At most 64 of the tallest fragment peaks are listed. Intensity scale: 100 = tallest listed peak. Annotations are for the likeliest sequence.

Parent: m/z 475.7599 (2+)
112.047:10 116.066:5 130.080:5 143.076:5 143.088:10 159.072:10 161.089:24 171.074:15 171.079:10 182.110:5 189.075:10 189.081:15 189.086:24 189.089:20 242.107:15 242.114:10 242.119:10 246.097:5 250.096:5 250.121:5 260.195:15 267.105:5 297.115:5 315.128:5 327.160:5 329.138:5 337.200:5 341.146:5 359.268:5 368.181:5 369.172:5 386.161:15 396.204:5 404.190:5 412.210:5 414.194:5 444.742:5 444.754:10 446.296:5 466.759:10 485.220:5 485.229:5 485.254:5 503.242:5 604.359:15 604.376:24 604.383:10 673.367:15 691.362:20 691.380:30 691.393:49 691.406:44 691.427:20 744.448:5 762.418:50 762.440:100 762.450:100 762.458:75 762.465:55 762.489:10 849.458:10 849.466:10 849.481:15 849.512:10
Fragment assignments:
| m/z | ion |
|---|---|
| 762.440 | y8 |
| 691.393 | y7 |
| 161.089 | a2 |
| 189.086 | b2 |
| 260.195 | y2 |
| 386.161 | b5-H2O |
| 604.359 | y6 |
| 171.079 | b2-H2O |
| 242.114 | b3-H2O |
| 466.759 | precursor-H2O++ |
| 849.466 | y9 |
| 337.200 | y7-H2O++ |
| 359.268 | y3 |
| 446.296 | y4 |
ID: TSASGTSVLK (99%)
PTMs: none
Formula: C39H71N11O16
Calculated mass: 949.5080 Da
Matched intensity: 29%
Protein's organism: Chlamydomonas reinhardtii
Observed mass: 949.505 Da

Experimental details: Species of origin: Chlamydomonas reinhardtii. Phosphoproteomics of Chlamydomonas reinhardtii wild type and phototropin mutant cells to find kinases in the phototropin signaling pathway. Cells were dark acclimated and then exposed to blue light. Digestion: trypsin. The experiment used TripleTOF 5600 as its mass spectrometer.